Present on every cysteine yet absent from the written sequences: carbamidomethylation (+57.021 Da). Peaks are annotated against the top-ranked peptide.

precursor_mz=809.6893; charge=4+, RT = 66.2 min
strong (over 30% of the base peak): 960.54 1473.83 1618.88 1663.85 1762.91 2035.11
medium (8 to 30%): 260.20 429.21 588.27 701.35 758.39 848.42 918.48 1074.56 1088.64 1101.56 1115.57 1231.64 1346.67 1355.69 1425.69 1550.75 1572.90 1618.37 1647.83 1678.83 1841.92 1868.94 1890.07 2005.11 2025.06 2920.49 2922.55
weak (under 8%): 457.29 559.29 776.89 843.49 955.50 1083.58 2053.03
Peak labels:
260.20,y2
960.54,y8
1088.64,y9
1473.83,y14
1572.90,y15
843.49,y16++
1890.07,y18
2005.11,y19
2922.55,y27
429.21,b4
1231.64,b11
1346.67,b12
1550.75,b14
1663.85,b15
1762.91,b16
1074.56,b21++
1618.37,precursor++
588.27,int(PEFVD)
701.35,int(PEFVDI)
1618.88,precursor++ isotope
Best match: NAKDFKDKANVDGFLVGGASLKPEFVDIIK
Estimated confidence: 0.90
Could also be: none close
Elemental formula: C148H235N37O44; Calculated mass: 3234.7289 Da; Mass error: -0.2 ppm; Cleavages seen: 10 of 29; Protein match: Triosephosphate isomerase (TPI1, Q9P940); Residues: 216-245; Measured neutral mass: 3234.728 Da; Residues the ladder does not order: N1-K3, F5-V11, G13-F14, G17-L21, P23-I28, I29-K30

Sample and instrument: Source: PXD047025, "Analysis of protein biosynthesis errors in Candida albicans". Species sampled: Candida albicans. Sample details: strain: T0; genotype: wild type; material: cells; medium: YPD; time: exponential phase (OD 1.0-1.5). Proteolysis was carried out with trypsin. What were the spectra measured on? Q Exactive.